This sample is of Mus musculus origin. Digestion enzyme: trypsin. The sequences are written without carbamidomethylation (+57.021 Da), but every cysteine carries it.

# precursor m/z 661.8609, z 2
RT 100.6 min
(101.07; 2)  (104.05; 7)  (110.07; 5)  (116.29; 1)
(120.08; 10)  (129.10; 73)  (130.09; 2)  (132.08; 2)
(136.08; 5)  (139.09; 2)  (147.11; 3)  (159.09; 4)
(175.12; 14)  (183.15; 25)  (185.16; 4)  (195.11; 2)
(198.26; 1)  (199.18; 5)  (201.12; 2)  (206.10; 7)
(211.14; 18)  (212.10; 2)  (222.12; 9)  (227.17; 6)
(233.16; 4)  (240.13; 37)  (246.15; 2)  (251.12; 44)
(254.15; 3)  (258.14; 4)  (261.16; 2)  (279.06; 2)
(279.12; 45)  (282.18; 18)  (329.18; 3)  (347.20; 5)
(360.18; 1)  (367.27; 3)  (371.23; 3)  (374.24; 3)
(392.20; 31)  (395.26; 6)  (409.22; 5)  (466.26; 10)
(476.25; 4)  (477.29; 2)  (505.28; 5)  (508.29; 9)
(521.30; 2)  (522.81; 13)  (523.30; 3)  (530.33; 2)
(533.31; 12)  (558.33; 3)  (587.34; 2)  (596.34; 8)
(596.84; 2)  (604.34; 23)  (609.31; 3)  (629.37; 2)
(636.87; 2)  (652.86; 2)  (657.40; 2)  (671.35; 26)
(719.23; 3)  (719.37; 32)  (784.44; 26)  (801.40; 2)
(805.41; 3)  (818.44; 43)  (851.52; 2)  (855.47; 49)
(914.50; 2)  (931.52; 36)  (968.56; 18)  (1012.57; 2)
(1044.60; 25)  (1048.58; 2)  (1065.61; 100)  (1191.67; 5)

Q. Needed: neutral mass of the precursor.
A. It comes to 1321.707 Da, via (m/z − 1.00728) × 2.

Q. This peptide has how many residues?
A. Length: 11 residues.

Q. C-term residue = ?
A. Arginine, R.

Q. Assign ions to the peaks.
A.
mz,ion
175.12,y1
246.15,y2
347.20,y3
476.25,y4
604.34,y5
360.18,y6^2
818.44,y7
931.52,y8
466.26,y8^2
1044.60,y9
522.81,y9^2
1191.67,y10
596.34,y10^2
279.12,b2
392.20,b3
505.28,b4
801.40,y7-NH3
914.50,y8-NH3
587.34,y10-H2O^2
251.12,a2
477.29,a4
652.86,parent-H2O^2
199.18,int(LL-CO)
227.17,int(LL)
233.16,int(FL-CO)
240.13,int(KE-H2O)
258.14,int(KE)
261.16,int(FL)
374.24,int(FLL)
104.05,M immonium
120.08,F immonium

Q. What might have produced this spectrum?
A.
#1 MFLLVDKETAR: 99%

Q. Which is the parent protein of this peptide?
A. Na(+)/H(+) exchange regulatory cofactor NHE-RF3 (Pdzk1, Q9JIL4), residues 208 to 218.

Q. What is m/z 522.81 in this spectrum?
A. m/z 522.81 = y9^2; the last 9 residues (LLVDKETAR), charge 2+.

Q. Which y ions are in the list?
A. y1, y2, y3, y4, y5, y6, y7, y8, y9 and y10.

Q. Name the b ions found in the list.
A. b2, b3 and b4.